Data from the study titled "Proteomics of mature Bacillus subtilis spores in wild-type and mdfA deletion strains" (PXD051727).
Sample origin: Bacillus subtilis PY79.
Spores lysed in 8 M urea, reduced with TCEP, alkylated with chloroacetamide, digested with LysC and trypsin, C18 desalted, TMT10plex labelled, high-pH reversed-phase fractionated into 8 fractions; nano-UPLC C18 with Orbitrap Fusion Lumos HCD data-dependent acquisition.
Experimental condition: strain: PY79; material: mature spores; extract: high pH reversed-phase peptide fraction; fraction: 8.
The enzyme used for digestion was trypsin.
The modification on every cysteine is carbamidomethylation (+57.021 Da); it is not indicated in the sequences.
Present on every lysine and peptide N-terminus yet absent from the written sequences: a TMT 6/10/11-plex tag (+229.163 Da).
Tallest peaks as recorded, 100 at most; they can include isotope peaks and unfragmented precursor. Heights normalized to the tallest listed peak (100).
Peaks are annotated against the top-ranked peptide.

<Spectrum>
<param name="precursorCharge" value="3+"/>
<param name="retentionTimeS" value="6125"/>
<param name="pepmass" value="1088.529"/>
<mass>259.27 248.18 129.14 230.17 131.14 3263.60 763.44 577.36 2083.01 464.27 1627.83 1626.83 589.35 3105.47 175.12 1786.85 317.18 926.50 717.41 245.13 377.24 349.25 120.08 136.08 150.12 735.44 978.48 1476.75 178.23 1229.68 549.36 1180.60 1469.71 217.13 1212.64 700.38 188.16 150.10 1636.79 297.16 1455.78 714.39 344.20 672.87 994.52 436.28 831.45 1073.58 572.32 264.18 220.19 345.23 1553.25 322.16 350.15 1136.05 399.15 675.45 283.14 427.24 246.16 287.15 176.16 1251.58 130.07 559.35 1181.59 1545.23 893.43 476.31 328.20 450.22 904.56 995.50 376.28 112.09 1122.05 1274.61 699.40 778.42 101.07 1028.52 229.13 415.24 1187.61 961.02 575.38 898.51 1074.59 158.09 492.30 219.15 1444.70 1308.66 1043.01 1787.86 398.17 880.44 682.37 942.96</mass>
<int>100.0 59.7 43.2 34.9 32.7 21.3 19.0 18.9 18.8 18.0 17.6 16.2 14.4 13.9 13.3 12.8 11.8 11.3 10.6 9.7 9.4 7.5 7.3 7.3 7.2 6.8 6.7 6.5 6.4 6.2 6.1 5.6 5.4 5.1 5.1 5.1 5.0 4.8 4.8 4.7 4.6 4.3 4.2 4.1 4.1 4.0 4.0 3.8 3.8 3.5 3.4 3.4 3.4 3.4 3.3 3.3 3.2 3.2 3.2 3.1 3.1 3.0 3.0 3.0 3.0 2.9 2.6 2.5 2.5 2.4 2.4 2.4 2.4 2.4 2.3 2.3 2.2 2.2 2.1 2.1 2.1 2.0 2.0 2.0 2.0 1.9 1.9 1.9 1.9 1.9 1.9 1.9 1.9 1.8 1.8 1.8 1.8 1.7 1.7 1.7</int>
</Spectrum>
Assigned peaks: 101.07 = imm(Q) | 112.09 = imm(R-NH3) | 120.08 = imm(F) | 129.14 = reporter | 131.14 = reporter | 136.08 = imm(Y) | 158.09 = y1-NH3+ | 175.12 = y1+ | 229.13 = y2-NH3+ | 230.17 = intact tag | 246.16 = y2+ | 297.16 = PAQ internal | 328.20 = y3-NH3+ | 344.20 = PFV internal | 345.23 = y3+ | 349.25 = a1+ | 377.24 = b1+ | 399.15 = PQ[Deamidated]GD internal | 415.24 = PFVA internal | 436.28 = a2+ | 464.27 = b2+ | 492.30 = y4+ | 549.36 = a3+ | 559.35 = b3-H2O+ | 572.32 = y5-NH3+ | 577.36 = b3+ | 589.35 = y5+ | 700.38 = y6-NH3+ | 717.41 = y6+ | 735.44 = a4+ | 763.44 = b4+ | 831.45 = y7+ | 898.51 = a5+ | 926.50 = b5+ | 942.96 = b13++ | 978.48 = b14++ | 994.52 = y8+ | 1073.58 = b6+ | 1074.59 = b6+ isotope | 1180.60 = y9+ | 1212.64 = b7-NH3+ | 1229.68 = b7+ | 1308.66 = y10+ | 1455.78 = b9+ | 1476.75 = y12+ | 1545.23 = b23++ | 1636.79 = y13+ | 3263.60 = p+
Best candidate: FSLWYFRPQ[Deamidated]GDCPAQWYNQPFVAR
Reliability: 90%
Lower-ranked matches: FSLWYFRPQGDCPAQWYNQPFVAR with an M+1 precursor, probability 5%
Either deamidation, or the instrument picked a heavier isotope.
Modifications: deamidation on Q9; Elemental formula: C152[13C]4H212N37[15N]O38S; Theoretical neutral mass: 3262.5650 Da; Explained intensity: 50%; Protein: Cell wall hydrolase CwlJ (cwlJ, P42249); Protein positions: 98-121; Organism: Bacillus subtilis; Residues the ladder does not order: P8-Q9, G10-D11